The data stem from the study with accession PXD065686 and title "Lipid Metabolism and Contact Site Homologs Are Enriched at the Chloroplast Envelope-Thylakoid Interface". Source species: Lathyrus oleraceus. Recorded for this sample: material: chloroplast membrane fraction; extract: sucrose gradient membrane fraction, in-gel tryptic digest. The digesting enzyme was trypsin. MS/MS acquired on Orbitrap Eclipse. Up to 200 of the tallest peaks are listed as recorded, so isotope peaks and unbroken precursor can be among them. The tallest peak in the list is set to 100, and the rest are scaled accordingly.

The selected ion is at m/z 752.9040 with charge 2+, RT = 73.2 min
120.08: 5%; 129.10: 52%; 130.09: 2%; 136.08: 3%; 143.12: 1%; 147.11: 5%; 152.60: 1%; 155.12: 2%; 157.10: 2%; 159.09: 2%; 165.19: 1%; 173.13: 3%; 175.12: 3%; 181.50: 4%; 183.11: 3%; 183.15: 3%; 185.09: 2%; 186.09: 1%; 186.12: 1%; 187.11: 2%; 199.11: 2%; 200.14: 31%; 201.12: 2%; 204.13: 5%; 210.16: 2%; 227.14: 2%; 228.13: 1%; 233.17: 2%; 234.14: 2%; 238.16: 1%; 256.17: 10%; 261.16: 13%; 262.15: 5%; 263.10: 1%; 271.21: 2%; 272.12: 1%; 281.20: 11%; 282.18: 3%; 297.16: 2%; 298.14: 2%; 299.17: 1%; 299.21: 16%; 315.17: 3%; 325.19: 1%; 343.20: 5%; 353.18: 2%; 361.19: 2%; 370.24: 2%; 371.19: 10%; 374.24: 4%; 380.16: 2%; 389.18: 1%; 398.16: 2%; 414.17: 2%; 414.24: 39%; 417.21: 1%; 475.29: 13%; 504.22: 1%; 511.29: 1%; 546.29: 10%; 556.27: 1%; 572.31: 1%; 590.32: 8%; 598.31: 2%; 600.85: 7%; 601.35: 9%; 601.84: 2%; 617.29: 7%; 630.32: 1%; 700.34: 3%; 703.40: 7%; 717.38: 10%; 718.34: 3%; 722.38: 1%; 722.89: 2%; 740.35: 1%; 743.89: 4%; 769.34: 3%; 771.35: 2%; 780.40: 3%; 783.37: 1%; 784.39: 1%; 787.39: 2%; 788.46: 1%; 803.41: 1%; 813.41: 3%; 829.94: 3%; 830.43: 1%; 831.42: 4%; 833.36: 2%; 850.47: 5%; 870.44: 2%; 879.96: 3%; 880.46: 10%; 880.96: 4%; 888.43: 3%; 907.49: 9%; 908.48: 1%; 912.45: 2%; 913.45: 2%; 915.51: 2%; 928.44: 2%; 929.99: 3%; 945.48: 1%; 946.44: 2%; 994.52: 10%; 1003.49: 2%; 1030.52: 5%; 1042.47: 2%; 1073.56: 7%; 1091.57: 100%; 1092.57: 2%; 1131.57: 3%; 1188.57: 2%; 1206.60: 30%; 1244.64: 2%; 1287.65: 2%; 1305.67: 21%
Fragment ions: Imm-F (120.08); y1-H2O (129.10); y1-NH3 (130.09); y1 (147.11); int PS-CO (157.10); b2-NH3 (183.11); int PS (185.09); y2-H2O (186.12); y2-NH3 (187.11); b2 (200.14); y2 (204.13); int LGG (228.13); y3 (261.16); a3 (271.21); b3-H2O (281.20); b3-NH3 (282.18); b3 (299.21); y7-H2O++ (343.20); y4 (374.24); int PSGF (389.18); b4 (414.24); y5 (475.29); b5 (511.29); y11++ (546.29); y6-H2O (572.31); y6 (590.32); int PSGFLD (617.29); y7 (703.40); y14++ (717.38); precursor-H2O++ (743.89); y8 (850.47); y9 (907.49); y10 (994.52); b10 (1030.52); y11-H2O (1073.56); y11 (1091.57); y11 13C (1092.57); b11 (1131.57); y12 (1206.60); y13-H2O (1287.65); y13 (1305.67)
Match: AKVDPSGFLDTLGGK
Assignment confidence: almost certain
Formula: C67H109N17O22; Calculated monoisotopic mass: 1503.7933 Da; Matched intensity: 70%; Backbone bonds with an ion: 14 of 14; Order taken from the database: none